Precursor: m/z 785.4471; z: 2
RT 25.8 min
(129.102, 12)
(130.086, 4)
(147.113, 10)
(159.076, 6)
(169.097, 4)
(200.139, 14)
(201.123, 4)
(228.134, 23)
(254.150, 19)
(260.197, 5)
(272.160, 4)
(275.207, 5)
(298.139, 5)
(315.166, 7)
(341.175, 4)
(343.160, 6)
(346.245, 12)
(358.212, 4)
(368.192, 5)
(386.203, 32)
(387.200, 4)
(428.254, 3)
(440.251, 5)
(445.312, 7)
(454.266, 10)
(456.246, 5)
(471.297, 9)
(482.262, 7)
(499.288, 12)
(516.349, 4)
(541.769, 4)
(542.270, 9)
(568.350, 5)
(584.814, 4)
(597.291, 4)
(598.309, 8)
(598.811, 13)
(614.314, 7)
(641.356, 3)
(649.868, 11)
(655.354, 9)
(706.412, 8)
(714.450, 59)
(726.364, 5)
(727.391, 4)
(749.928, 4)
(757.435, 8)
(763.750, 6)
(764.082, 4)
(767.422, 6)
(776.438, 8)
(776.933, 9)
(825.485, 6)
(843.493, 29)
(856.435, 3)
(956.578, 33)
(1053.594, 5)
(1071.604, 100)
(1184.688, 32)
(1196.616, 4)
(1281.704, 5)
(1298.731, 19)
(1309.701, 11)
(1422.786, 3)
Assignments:
mz,ion
129.10,y1-H2O
130.09,y1-NH3
147.11,y1
159.08,b2
200.14,int. AK
201.12,int. SL
228.13,int. LN
254.15,b3-H2O
272.16,b3
275.21,y2
315.17,int. SLN
343.16,int. NID
346.25,y3
368.19,b4-H2O
386.20,b4
440.25,int. PTAVA
445.31,y4
456.25,int. LNID
482.26,b5-NH3
499.29,b5
516.35,y5
597.29,b6-NH3
614.31,b6
641.36,y12-NH3^2
649.87,y12^2
706.41,y13^2
714.45,y7
727.39,b7
749.93,y14^2
776.44,precursor-H2O^2
776.93,precursor-NH3^2
825.49,y8-H2O
843.49,y8
856.44,b8
956.58,y9
1053.59,y10-H2O
1071.60,y10
1184.69,y11
1281.70,y12-NH3
1298.73,y12
Peptide candidates:
1. ASLNIDLEPTAVAKK: 99%
Protein's organism: Akkermansia muciniphila; Precursor neutral mass: 1568.880 Da; Residues the ladder does not order: P9-T10

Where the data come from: Origin (species): Akkermansia muciniphila ATCC BAA-835. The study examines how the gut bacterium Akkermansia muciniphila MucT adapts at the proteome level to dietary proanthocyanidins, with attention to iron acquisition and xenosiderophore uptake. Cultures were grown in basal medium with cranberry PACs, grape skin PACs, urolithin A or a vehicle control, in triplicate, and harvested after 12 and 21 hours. The sample: strain: MucT (ATCC BAA-835); material: cells; medium: basal medium; treatment: vehicle control; time: 12 h. Proteolysis was carried out with trypsin. The mass spectrometer used was Orbitrap Exploris 480, with HCD as the fragmentation method.